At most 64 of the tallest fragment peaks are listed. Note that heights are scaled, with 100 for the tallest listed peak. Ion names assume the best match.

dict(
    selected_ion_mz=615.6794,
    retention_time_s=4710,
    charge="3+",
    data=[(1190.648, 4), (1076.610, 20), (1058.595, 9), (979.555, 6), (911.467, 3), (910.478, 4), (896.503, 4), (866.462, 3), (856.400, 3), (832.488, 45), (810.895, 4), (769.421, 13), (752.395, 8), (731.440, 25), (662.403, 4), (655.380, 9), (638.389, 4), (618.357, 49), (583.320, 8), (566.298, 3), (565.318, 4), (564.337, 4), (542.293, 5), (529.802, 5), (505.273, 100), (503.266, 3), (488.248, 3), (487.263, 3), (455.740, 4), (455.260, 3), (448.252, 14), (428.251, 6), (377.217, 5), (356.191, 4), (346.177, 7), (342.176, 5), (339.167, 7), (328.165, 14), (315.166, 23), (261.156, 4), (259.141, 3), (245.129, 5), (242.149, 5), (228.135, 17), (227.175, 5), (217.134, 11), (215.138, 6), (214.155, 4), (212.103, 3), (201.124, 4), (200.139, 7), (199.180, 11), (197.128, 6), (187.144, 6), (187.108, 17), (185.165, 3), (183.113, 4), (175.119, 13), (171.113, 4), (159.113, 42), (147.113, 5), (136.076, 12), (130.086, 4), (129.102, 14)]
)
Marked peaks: a2 = 159.11, IG internal = 171.11, y1 = 175.12, b2 = 187.11, TL-CO internal = 187.14, TL-H2O internal = 197.13, LI-CO internal = 199.18, VQ-CO internal = 200.14, NP internal = 212.10, QI-CO internal = 214.16, TL internal = 215.14, PF-CO internal = 217.13, LI internal = 227.18, VQ internal = 228.14, QI internal = 242.15, PF internal = 245.13, y2-NH3 = 259.14, b3 = 315.17, PFT-H2O internal = 328.17, NLN internal = 342.18, PFT internal = 346.18, QIN internal = 356.19, y3 = 377.22, b4 = 428.25, y4 = 448.25, VQIN internal = 455.26, y5-H2O = 487.26, y5-NH3 = 488.25, y5 = 505.27, y10-H2O^2 = 529.80, b5 = 542.29, y6 = 618.36, b6 = 655.38, y7 = 731.44, b7-NH3 = 752.40, b7 = 769.42, y8 = 832.49, y9 = 979.56, y10-H2O = 1058.60, y10 = 1076.61, y11 = 1190.65
Peptide: SVQINLNPFTLIGATTR 0.99
Calculated monoisotopic mass: 1844.0156 Da; Precursor neutral mass: 1844.016 Da

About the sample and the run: The material is from Maribacter sp. MAR_2009_72. Cleaved with trypsin. MS/MS on Q Exactive HF, fragmentation by HCD.